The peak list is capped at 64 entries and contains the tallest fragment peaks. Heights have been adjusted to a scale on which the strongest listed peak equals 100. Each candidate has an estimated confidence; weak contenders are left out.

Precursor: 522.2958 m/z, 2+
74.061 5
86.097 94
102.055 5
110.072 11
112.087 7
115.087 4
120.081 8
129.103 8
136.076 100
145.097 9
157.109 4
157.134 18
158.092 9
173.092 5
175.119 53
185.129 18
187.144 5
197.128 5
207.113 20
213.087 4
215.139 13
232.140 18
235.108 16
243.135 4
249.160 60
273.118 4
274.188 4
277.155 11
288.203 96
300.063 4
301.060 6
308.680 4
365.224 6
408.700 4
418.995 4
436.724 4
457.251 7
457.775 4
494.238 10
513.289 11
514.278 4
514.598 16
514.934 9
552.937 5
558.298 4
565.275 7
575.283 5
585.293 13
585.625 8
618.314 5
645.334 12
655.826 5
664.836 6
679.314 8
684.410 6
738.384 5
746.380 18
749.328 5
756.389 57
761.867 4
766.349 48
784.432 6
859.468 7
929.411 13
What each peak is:
74.061,imm. T
86.097,imm. L/I
112.087,imm. R-NH3
157.109,y1-H2O
157.134,a2
158.092,y1-NH3
175.119,y1
185.129,b2
232.140,y2
457.251,y4
513.289,prec-H2O 2+
558.298,y5
645.334,y6
746.380,y7
859.468,y8
Sequence: ALLTSTPQGR
Probability correct: 0.99
PTMs: none; Chemical formula: C44H78N14O15; Precursor error: -0.1 ppm; Order taken from the database: A1-L2, P7-Q8
Likely interfering peptide: IYSNAGFDR, 2+, precursor 521.75. Ions: b2 277.155, y4 494.238, y5 565.275, y6 679.314, y7 766.349, y8 929.411

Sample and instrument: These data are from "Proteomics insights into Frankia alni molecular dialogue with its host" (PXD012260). The sample analysed here came from Frankia alni ACN14a. The sample: strain: ACN14a. enzyme=trypsin. Acquisition was done on Q Exactive.